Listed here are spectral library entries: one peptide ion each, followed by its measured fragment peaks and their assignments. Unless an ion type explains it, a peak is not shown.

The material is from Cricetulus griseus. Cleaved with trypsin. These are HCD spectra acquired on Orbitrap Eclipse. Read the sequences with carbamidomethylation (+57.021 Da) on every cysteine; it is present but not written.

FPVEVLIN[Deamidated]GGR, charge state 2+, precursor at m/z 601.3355
120.08:44 [imm. F]
169.13:28 [PV-CO internal]
197.13:28 [PV internal]
201.12:12 [VE-CO internal]
217.13:38 [a2]
229.12:14 [VE internal]
245.13:49 [b2]
289.16:53 [y3]
326.17:57 [PVE internal]
344.20:16 [b3]
404.19:52 [y4]
425.24:23 [PVEV internal]
473.24:30 [b4]
517.27:52 [y5]
527.80:77 [y10^2]
538.33:15 [PVEVL internal]
544.31:11 [a5]
572.31:16 [b5]
630.36:70 [y6]
685.39:11 [b6]
729.43:61 [y7]
858.47:100 [y8]
957.54:78 [y9]
1054.59:12 [y10]
Est. probability: 0.99

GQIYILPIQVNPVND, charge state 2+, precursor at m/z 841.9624
169.13:30 [PV-CO internal]
186.09:86 [b2]
197.13:30 [PV internal]
228.13:30 [QV internal]
231.06:31 [y2-NH3]
242.15:23 [QI internal]
248.09:70 [y2]
277.16:45 [IY internal]
299.17:87 [b3]
311.17:51 [VNP internal]
339.20:40 [PIQ internal]
342.18:23 [QVN internal]
390.24:29 [IYI internal]
438.27:49 [PIQV internal]
444.21:100 [y4]
462.24:52 [b4]
547.33:42 [a5]
552.32:97 [PIQVN internal]
558.25:47 [y5]
558.29:26 [b5-NH3]
575.32:99 [b5]
688.41:39 [b6]
978.49:32 [y9-NH3]
995.52:97 [y9]
1108.60:48 [y10]
Est. probability: 0.99